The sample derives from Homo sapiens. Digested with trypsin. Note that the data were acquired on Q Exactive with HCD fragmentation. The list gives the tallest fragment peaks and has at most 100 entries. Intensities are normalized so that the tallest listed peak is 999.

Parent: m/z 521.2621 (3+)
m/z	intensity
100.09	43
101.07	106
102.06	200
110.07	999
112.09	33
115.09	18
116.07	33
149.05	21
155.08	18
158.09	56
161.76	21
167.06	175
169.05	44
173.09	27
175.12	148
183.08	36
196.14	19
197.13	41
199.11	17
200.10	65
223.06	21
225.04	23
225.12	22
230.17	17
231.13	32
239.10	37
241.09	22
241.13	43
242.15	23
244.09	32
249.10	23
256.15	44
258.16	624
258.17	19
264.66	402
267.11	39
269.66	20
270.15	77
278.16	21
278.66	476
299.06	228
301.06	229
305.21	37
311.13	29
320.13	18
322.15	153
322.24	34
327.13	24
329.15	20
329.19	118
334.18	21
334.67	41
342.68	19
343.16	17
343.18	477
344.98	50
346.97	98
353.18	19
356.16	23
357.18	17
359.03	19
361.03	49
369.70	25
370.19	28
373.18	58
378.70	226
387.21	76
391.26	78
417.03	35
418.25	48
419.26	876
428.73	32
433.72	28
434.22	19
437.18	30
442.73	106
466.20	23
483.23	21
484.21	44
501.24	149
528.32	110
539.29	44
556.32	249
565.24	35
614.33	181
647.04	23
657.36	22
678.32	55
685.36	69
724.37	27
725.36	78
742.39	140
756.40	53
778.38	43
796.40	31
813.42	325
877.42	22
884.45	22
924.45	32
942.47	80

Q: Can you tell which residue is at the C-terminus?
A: R, that is, arginine.

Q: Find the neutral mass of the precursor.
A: Result 1560.764 Da; calc: (m/z − 1.00728) × 3.

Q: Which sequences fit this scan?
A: [+304.2071]-NHEAQIQDM[+15.9949]R, 0.99

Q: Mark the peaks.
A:
m/z 101.07: Imm-Q
m/z 102.06: Imm-E
m/z 110.07: Imm-H
m/z 112.09: Imm-R-NH3
m/z 158.09: y1-NH3
m/z 175.12: y1
m/z 200.10: internal AQ
m/z 242.15: internal QI
m/z 244.09: internal QD
m/z 249.10: internal HE-H2O
m/z 258.16: y2-CH4SO
m/z 267.11: internal HE
m/z 269.66: b2-H2O^2
m/z 270.15: b2-NH3^2
m/z 278.66: b2^2
m/z 305.21: whole tag
m/z 311.13: internal EAQ-H2O
m/z 322.15: y2
m/z 329.15: internal EAQ
m/z 334.18: b3-H2O^2
m/z 334.67: b3-NH3^2
m/z 343.18: b3^2
m/z 357.18: internal IQD
m/z 369.70: b4-H2O^2
m/z 370.19: b4-NH3^2
m/z 373.18: y3-CH4SO
m/z 378.70: b4^2
m/z 391.26: a1
m/z 419.26: b1
m/z 433.72: b5-H2O^2
m/z 434.22: b5-NH3^2
m/z 437.18: y3
m/z 442.73: b5^2
m/z 466.20: internal HEAQ
m/z 501.24: y4-CH4SO
m/z 528.32: a2
m/z 539.29: b2-NH3
m/z 556.32: b2
m/z 565.24: y4
m/z 614.33: y5-CH4SO
m/z 657.36: a3
m/z 678.32: y5
m/z 685.36: b3
m/z 742.39: y6-CH4SO
m/z 756.40: b4
m/z 813.42: y7-CH4SO
m/z 877.42: y7
m/z 884.45: b5
m/z 942.47: y8-CH4SO

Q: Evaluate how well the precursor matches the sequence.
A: With a calculated m/z of 521.2619, the error comes to +0.3 ppm.

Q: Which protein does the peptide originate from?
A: Myosin-10 (MYH10, P35580), residues 1189 to 1198.